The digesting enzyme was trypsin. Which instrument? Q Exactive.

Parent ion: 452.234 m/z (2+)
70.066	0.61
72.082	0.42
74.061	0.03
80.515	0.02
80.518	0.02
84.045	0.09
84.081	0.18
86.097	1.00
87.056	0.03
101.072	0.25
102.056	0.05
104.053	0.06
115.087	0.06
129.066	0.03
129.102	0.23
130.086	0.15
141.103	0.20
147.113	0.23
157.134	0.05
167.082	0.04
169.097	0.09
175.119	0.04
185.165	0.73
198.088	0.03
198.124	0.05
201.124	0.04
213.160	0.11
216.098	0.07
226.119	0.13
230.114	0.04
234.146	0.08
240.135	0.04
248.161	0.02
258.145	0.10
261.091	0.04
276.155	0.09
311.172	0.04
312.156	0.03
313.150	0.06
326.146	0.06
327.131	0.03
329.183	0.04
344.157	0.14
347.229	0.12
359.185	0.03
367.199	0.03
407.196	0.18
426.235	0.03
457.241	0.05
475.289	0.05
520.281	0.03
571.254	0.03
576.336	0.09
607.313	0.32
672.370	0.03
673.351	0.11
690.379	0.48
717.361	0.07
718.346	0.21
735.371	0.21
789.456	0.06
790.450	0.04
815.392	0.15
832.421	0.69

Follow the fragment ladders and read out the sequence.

Charge 2+ and m/z 452.234 put the neutral mass of the precursor at 902.453 Da.

y ions: C-terminus first, starting mass water plus a proton (19.018):
y1 147.113: +128.095 = K
y2 276.155: +129.042 = E
y3 407.196: +131.041 = M
y4 520.281: +113.085 = L/I
y5 607.313: +87.032 = S
y6 735.371: +128.058 = Q
y7 832.421: +97.050 = P
Delta mass, final y ion to intact peptide (MH+): 71.04 = A

The matched peptide is APQSIMEK, calculated mass 902.453 Da. Note that the steps do not separate L from I.

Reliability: 0.99
Matched peaks: 70.07 (imm P), 84.05 (imm E-H2O), 84.08 (imm K-NH3), 86.10 (imm L/I), 101.07 (imm Q), 102.06 (imm E), 104.05 (imm M), 129.10 (y1-H2O), 130.09 (y1-NH3), 141.10 (a2), 147.11 (y1), 169.10 (b2), 198.09 (QS-H2O internal), 198.12 (PQ-CO internal), 201.12 (SI internal), 216.10 (QS internal), 226.12 (PQ internal), 258.15 (y2-H2O), 261.09 (ME internal), 276.16 (y2), 311.17 (QSI-H2O internal), 313.15 (PQS internal), 329.18 (QSI internal), 359.19 (y6-H2O 2+), 407.20 (y3), 426.24 (PQSI internal), 520.28 (y4), 607.31 (y5), 717.36 (y6-H2O), 718.35 (y6-NH3), 735.37 (y6), 815.39 (y7-NH3), 832.42 (y7)
Apparently also in the isolation window: LVNTQLSK/2 at m/z 451.77, with 213.16 (b2), 234.15 (y2), 347.23 (y3), 475.29 (y4), 576.34 (y5), 690.38 (y6)